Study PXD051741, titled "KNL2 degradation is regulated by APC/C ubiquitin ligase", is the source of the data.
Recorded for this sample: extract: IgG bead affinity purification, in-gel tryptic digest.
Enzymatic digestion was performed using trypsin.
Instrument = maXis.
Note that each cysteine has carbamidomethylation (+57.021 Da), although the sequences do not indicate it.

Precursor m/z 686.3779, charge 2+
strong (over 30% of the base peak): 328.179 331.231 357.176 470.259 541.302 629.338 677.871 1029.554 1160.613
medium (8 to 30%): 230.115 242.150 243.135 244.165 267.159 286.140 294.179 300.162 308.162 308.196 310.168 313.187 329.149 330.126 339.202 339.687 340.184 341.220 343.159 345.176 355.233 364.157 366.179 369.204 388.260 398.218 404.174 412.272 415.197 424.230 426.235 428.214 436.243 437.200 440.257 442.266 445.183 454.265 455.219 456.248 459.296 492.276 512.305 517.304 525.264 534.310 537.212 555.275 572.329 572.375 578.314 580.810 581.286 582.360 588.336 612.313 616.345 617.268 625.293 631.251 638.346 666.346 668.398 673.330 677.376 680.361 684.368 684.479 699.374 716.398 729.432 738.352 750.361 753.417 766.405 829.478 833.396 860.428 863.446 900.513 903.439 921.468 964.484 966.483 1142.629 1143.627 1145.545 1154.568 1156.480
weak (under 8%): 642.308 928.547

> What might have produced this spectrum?
QTIEALQAELQK
Certainty: 0.99

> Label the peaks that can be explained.
230.115 [b2] | 388.260 [y3] | 455.219 [b4-NH3] | 517.304 [y4] | 525.264 [b5-H2O] | 588.336 [y5] | 638.346 [b6-H2O] | 677.376 [precursor-H2O 2+] | 677.871 [precursor-NH3 2+] | 699.374 [y6-NH3] | 716.398 [y6] | 766.405 [b7-H2O] | 829.478 [y7] | 900.513 [y8] | 966.483 [b9-H2O] | 1029.554 [y9] | 1142.629 [y10] | 1143.627 [y10 13C]